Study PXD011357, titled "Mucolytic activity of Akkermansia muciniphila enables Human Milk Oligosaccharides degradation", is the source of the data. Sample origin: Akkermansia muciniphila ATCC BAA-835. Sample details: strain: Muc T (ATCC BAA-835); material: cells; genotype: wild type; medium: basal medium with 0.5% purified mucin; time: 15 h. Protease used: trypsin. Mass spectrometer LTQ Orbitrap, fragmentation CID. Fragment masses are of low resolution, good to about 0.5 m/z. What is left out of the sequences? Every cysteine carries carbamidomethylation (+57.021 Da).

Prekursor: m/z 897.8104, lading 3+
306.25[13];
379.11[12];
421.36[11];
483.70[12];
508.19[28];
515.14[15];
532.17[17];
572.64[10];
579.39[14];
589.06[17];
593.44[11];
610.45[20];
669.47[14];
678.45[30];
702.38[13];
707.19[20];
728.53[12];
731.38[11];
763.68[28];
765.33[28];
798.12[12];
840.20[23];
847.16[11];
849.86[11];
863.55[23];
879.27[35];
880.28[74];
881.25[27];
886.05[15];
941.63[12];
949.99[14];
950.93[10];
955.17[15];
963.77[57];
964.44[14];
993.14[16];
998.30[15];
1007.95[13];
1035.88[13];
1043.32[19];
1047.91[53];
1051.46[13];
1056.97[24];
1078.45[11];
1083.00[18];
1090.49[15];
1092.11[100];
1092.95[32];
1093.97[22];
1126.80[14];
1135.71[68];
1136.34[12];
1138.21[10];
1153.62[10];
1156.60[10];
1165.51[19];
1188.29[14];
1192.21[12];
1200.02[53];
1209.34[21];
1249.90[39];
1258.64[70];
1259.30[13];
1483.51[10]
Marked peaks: 421.36: y3, 508.19: y4, 532.17: b5, 579.39: y5, 678.45: y6, 707.19: b13(2+), 765.33: y7, 849.86: b16(2+), 955.17: b18-H2O(2+), 963.77: b18(2+), 1007.95: b19(2+), 1047.91: b20-H2O(2+), 1056.97: b20(2+), 1090.49: y10-H2O, 1135.71: b22(2+), 1156.60: b11, 1165.51: y11, 1259.30: b24(2+)
Peptide matches:
1. MTVEALLNQVGKELGDDISVASFVR [98%]
Chemical formula: C117H195N31O39S
Monoisotopic mass: 2690.3949 Da
Explained intensity: 31%
Backbone bonds with an ion: 11 of 24
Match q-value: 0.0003
Protein match: Elongation factor Ts (tsf, B2UPX5)
Location: 263-287
Organism: Akkermansia muciniphila
Order taken from the database: M1-A5, L6-G11, K12-E13, G15-D16, D17-I18, F23-V24